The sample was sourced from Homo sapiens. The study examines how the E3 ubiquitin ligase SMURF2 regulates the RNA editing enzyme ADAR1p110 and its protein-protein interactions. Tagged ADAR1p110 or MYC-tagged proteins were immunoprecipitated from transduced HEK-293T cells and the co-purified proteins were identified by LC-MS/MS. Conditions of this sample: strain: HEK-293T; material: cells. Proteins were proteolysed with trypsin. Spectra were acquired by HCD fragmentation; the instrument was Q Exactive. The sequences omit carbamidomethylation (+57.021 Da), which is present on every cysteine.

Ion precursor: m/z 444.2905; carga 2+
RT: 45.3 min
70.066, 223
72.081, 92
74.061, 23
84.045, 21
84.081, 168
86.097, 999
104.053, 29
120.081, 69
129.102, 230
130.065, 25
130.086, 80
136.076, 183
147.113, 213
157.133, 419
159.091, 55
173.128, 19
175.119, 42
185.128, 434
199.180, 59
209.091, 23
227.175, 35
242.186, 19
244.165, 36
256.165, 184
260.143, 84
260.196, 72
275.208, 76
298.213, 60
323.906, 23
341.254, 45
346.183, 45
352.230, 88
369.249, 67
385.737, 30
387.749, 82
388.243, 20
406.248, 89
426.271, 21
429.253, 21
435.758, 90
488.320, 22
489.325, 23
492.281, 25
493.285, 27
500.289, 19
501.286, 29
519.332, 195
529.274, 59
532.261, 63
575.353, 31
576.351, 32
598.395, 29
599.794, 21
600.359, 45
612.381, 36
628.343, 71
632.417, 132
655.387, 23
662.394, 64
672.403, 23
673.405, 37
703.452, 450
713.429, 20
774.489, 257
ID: LAAIIMKK
Certainty: 99%
Modified residues: none; Calculated mass: 886.5674 Da; Bond coverage: 7 of 7; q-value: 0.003; Source protein: Double-stranded RNA-specific adenosine deaminase (ADAR, P55265); Residues: 869-876; Organism: Homo sapiens; Measured neutral mass: 886.566 Da; Cleavage: one end was not made by the enzyme
Marked peaks: imm. L/I at 86.097, y6+ at 703.452, b2+ at 185.128, a2+ at 157.133, y7+ at 774.489, y1-H2O+ at 129.102, y1+ at 147.113, y4+ at 519.332, b3+ at 256.165, imm. K-NH3 at 84.081, y5+ at 632.417, y3+ at 406.248, y6++ at 352.230, int(MK) at 260.143, y7++ at 387.749, y1-NH3+ at 130.086, y2+ at 275.208, b4+ at 369.249, int(AII) at 298.213, int(II-CO) at 199.180, a4+ at 341.254, int(II) at 227.175, imm. M at 104.053, int(AIIM) at 429.253